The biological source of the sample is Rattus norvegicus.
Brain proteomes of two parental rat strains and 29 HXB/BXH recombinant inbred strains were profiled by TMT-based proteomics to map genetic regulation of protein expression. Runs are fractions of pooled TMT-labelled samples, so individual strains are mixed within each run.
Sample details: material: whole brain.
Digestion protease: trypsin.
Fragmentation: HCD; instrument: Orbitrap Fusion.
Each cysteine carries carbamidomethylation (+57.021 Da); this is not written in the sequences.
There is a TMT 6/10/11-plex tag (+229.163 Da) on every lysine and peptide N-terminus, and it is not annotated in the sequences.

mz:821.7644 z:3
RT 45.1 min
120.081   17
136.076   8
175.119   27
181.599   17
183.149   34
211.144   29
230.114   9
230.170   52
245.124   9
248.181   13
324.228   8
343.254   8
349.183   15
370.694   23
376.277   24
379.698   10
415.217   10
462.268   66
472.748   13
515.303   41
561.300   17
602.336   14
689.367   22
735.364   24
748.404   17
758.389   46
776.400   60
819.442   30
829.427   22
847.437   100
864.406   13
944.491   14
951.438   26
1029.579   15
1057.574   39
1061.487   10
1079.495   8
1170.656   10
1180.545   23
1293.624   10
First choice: LGDSSSAPLLLTQSEGTDLSSR
Confidence: 99%
Molecular formula: C100[13C]4H176N27[15N]O40 | Theoretical neutral mass: 2462.2703 Da | Mass error: +0.4 ppm | Explained intensity: 84% | Backbone bonds with an ion: 17 of 21 | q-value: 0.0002 | Neutral mass: 2462.271 Da | Stretches of unproven order: G2-D3, G16-D18
Peak annotations:
175.119,y1
183.149,PL-CO internal
211.144,PL internal
230.114,TQ internal
230.170,tag ion
245.124,y2-NH3
324.228,PLL internal
343.254,b1
349.183,y3
462.268,y4
515.303,b3
602.336,b4
689.367,b5
735.364,y7
748.404,a6
758.389,b6-H2O
776.400,b6
819.442,a7
829.427,b7-H2O
847.437,b7
864.406,y8
944.491,b8
951.438,y9
1029.579,a9
1057.574,b9
1061.487,y10-H2O
1079.495,y10
1170.656,b10
1180.545,y11
1293.624,y12